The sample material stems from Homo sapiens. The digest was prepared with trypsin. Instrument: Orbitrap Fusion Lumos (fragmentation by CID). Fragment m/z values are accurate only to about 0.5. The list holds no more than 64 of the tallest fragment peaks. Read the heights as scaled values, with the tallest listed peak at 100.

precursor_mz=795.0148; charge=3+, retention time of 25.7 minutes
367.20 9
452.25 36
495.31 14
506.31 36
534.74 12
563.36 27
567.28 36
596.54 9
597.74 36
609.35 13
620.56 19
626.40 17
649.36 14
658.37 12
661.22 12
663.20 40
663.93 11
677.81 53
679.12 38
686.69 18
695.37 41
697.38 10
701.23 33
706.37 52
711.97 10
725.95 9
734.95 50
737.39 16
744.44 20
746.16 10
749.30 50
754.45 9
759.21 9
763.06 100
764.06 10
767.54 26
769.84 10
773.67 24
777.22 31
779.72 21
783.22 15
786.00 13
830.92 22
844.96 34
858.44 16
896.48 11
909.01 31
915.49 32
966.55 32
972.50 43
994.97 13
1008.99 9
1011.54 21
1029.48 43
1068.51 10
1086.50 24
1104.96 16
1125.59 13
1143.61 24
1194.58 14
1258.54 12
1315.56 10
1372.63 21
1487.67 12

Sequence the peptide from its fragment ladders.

The precursor m/z of 795.0148 at charge 3+ translates to a neutral mass of 2382.023 Da.

The y ions, taken from the C-terminus, build up from water plus a proton (19.018):
y(n) 452.25: +433.23 = residues left unassigned
y(n) 567.28: +115.03 = D
y(n) 695.37: +128.09 = Q
y(n) 858.44: +163.07 = Y
y(n) 915.49: +57.05 = G
y(n) 972.50: +57.01 = G
y(n) 1029.48: +56.98 = G
y(n) 1086.50: +57.02 = G
y(n) 1143.61: +57.11 = G
y(n) 1258.54: +114.93 = tentatively D
y(n) 1315.56: +57.02 = G
y(n) 1372.63: +57.07 = G
y(n) 1487.67: +115.04 = D
Step from the last y ion to MH+: 895.36 = residues left unassigned

Stepping through the b ions from the N-terminus, beginning from a proton (1.007):
b1 367.20: +366.19 = H with the terminal +229.16
b2 495.31: +128.11 = Q
b(n) 609.35: +114.04 = tentatively N, or G + G
b(n) 896.48: +287.13 = maybe M + R, or T + W; order not shown
b(n) 1011.54: +115.06 = D
b(n) 1068.51: +56.97 = G
b(n) 1125.59: +57.08 = G

So far the sequence reads [TMT6plex]-HQ(114.04 Da)(287.13 Da)DGG(114.93 Da)GGGGGYQD(433.23 Da), with masses in place of the unread parts.

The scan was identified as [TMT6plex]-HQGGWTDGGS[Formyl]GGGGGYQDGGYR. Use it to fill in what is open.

- GG: calculated 114.043, observed 114.04
- WT: calculated 287.127, observed 287.13
- S[Formyl]: calculated 115.027, observed 114.93
- GGYR: calculated 433.207, observed 433.23
Whole peptide: calculated 2382.021 Da, measured 2382.023.

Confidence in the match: 90%
Interpreted peaks: 452.25 is y4 | 567.28 is y5 | 695.37 is y6 | 858.44 is y7 | 915.49 is y8 | 972.50 is y9 | 1029.48 is y10 | 1086.50 is y11 | 1143.61 is y12 | 1258.54 is y13 | 1315.56 is y14 | 658.37 is y14^2 | 1372.63 is y15 | 686.69 is y15^2 | 1487.67 is y16 | 744.44 is y16^2 | 1008.99 is y21^2 | 367.20 is b1 | 495.31 is b2 | 609.35 is b4 | 896.48 is b6 | 1011.54 is b7 | 506.31 is b7^2 | 1068.51 is b8 | 1125.59 is b9 | 677.81 is b12^2 | 706.37 is b13^2 | 734.95 is b14^2 | 844.96 is b16^2 | 909.01 is b17^2 | 966.55 is b18^2 | 994.97 is b19^2 | 1104.96 is b21^2 | 786.00 is y17-H2O^2 | 697.38 is b13-H2O^2 | 725.95 is b14-H2O^2 | 754.45 is b15-H2O^2 | 534.74 is b8^2 or y11-H2O^2 | 563.36 is b9^2 or y12-H2O^2 | 649.36 is b11^2 or y14-H2O^2